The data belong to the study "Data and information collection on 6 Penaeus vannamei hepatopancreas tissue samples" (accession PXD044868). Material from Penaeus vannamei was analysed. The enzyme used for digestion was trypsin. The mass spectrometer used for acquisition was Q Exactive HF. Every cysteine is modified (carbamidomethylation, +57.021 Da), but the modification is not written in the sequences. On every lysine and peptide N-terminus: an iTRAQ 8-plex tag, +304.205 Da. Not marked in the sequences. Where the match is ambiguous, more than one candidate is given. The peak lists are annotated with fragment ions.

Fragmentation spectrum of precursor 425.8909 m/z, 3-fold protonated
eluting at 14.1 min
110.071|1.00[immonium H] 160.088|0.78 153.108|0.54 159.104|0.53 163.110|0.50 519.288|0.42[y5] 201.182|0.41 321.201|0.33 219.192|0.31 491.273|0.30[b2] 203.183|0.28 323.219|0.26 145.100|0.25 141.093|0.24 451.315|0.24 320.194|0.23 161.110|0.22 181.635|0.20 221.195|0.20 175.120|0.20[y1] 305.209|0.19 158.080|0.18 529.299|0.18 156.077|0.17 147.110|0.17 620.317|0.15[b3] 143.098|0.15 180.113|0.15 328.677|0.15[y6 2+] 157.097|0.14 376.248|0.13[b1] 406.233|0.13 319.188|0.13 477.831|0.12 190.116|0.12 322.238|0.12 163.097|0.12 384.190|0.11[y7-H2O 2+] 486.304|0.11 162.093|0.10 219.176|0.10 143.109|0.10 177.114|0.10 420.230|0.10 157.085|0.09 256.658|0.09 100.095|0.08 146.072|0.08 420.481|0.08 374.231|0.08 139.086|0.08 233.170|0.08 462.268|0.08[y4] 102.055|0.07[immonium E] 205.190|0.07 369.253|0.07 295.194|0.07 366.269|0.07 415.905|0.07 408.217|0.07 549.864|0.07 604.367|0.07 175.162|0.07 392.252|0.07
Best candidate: ADEHGSISR [98%]
Mods: only the fixed ones; Theoretical neutral mass: 1274.6522 Da; Mass error: -1.0 ppm; Backbone bonds with an ion: 6 of 8; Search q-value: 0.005; Source protein: Heat shock protein Hsp21.7 (C7M84_021114, A0A423SAE4); Protein positions: 32-40; Residues whose order the peaks leave open: S6-S8